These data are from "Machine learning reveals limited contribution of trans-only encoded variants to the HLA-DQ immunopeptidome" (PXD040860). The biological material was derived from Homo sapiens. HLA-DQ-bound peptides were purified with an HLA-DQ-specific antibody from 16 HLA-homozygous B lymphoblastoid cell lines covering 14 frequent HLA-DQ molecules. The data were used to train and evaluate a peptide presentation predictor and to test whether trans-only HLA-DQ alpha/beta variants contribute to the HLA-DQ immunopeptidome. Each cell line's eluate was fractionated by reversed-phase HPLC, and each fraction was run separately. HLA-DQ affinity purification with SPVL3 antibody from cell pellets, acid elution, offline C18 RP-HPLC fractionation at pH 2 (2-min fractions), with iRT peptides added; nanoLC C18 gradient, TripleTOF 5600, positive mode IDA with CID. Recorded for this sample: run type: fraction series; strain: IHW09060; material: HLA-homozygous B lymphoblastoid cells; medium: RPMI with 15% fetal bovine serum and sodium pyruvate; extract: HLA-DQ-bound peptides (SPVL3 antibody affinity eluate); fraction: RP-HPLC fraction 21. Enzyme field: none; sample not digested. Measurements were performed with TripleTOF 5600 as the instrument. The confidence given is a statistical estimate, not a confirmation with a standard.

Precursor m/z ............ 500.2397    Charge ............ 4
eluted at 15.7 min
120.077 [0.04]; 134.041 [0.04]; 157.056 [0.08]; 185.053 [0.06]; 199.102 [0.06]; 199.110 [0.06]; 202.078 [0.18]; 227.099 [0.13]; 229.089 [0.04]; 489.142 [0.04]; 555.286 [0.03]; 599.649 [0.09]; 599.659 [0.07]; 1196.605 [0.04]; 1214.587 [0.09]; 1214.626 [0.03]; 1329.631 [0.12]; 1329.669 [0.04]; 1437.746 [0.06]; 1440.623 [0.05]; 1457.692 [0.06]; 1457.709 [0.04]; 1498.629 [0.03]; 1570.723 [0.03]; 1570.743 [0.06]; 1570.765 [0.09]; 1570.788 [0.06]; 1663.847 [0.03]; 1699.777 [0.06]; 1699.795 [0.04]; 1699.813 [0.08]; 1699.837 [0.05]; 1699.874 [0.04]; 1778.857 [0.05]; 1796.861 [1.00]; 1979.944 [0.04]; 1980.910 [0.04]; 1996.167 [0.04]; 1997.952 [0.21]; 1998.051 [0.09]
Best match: SNPEIQDFMRKKGFGED (highly likely, 90%)
Modifications: none; Molecular formula: C86H132N24O29S; Calculated mass: 1996.9313 Da; Precursor error: -0.8 ppm; Share of listed intensity explained: 68%; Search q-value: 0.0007; Protein match: Beta-hexosaminidase subunit alpha (HEXA, P06865); Location: 331-347; Precursor neutral mass: 1996.930 Da
Ions assigned: 134.04 (y1), 1214.59 (y10), 1329.63 (y11), 1457.69 (y12), 1570.77 (y13), 1699.81 (y14), 1796.86 (y15), 599.65 (y15+++), 202.08 (b2), 1196.61 (y10-H2O), 1440.62 (y12-NH3), 1778.86 (y15-H2O), 185.05 (b2-NH3), 1457.71 (b12-NH3), 1997.95 (parent), 199.11 (int(PE-CO)), 227.10 (int(PE))